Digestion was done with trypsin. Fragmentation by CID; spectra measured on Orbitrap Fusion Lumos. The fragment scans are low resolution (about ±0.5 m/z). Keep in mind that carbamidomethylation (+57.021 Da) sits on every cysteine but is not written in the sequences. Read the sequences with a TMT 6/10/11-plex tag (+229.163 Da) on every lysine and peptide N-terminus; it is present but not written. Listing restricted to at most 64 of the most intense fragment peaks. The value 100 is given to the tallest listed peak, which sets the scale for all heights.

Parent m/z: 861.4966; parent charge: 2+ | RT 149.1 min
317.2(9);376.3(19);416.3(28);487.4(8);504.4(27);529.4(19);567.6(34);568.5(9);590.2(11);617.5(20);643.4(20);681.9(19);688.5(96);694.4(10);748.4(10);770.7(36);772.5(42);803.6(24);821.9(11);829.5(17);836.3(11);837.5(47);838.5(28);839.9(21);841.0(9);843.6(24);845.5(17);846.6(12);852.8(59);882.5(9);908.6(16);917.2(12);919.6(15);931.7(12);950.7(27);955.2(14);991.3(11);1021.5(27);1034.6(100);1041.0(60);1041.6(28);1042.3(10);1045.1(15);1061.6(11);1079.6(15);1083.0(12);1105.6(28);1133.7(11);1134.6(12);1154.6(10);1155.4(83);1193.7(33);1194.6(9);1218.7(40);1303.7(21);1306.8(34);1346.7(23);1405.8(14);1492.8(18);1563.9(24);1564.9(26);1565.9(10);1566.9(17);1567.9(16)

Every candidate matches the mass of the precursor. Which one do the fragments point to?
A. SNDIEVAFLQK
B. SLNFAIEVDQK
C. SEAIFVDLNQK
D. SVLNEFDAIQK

Pick D, SVLNEFDAIQK. Matched b and y ion counts: 8 for A, 7 for B, 8 for C and 20 for D.

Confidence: 99%
Marked peaks: 317.2 = b1; 376.3 = y1; 416.3 = b2; 487.4 = y2-NH3; 504.4 = y2; 529.4 = b3; 617.5 = y3; 643.4 = b4; 688.5 = y4; 772.5 = b5; 803.6 = y5; 852.8 = precursor-H2O²⁺; 919.6 = b6; 950.7 = y6; 1034.6 = b7; 1079.6 = y7; 1105.6 = b8; 1193.7 = y8; 1194.6 = y8 M+1; 1218.7 = b9; 1306.8 = y9; 1346.7 = b10; 1405.8 = y10